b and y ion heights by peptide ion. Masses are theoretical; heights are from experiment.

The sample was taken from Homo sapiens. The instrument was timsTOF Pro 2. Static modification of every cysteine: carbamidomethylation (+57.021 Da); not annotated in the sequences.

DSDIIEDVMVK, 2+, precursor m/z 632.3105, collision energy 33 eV
246.181 14 y2
318.093 83 b3
377.222 80 y3
431.177 49 b4
476.290 77 y4
591.317 14 y5
720.360 100 y6
788.331 52 b7
833.444 94 y7
946.528 44 y8
1061.555 17 y9
1117.508 46 b10

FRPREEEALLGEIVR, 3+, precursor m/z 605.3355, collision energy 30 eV
279.169 46 b4++
343.713 89 y6++
387.271 58 y3
472.733 11 b7++
508.251 67 b8++
516.314 42 y4
564.793 15 b9++
573.336 48 y5
621.336 42 b10++
649.846 42 b11++
686.420 100 y6
714.367 55 b12++
755.915 54 y13++
770.910 67 b13++
799.504 52 y7
820.444 12 b14++
870.541 69 y8
999.583 29 y9
1128.626 15 y10

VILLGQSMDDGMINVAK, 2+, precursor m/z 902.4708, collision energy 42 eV
213.160 89 b2
326.244 100 b3
431.261 34 y4
544.345 97 y5
847.434 18 y8
957.507 79 b9
1180.534 58 y11
1365.614 18 y13
1478.698 35 y14

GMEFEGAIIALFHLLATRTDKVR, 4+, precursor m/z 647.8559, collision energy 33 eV
402.282 16 y3
517.309 33 y4
530.317 18 y9++
586.859 31 y10++
618.357 7 y5
655.389 39 y11++
728.923 100 y12++
785.465 23 y13++
820.983 69 y14++
877.525 16 y15++
934.067 25 y16++
998.097 41 y18++

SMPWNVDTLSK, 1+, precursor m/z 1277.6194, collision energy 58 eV
448.277 100 y4
563.304 65 y5
662.372 32 y6
776.415 29 y7
931.398 92 b8
1044.482 27 b9
1059.547 70 y9

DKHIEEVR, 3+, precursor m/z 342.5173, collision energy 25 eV
244.129 70 b2
274.187 100 y2
381.188 77 b3
391.711 84 y6++
403.230 63 y3
532.273 59 y4
645.357 65 y5

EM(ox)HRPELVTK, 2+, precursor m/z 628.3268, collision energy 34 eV
248.160 27 y2
347.229 75 y3
460.313 36 y4
667.298 27 b5
796.341 100 b6
909.425 36 b7
1008.493 53 b8

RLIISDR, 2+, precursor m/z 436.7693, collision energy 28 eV
290.146 54 y2
377.178 52 y3
383.277 11 b3
490.262 45 y4
496.361 26 b4
583.393 100 b5
603.346 89 y5
698.420 89 b6
716.430 64 y6

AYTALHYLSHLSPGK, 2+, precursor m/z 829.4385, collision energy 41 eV
301.187 96 y3
388.219 96 y4
407.193 70 b4
520.277 100 b5
638.362 17 y6
657.336 97 b6
725.394 69 y7
820.399 34 b7
933.483 14 b8
1001.541 93 y9
1138.600 46 y10
1270.658 14 b11
1357.690 30 b12
1511.764 35 b14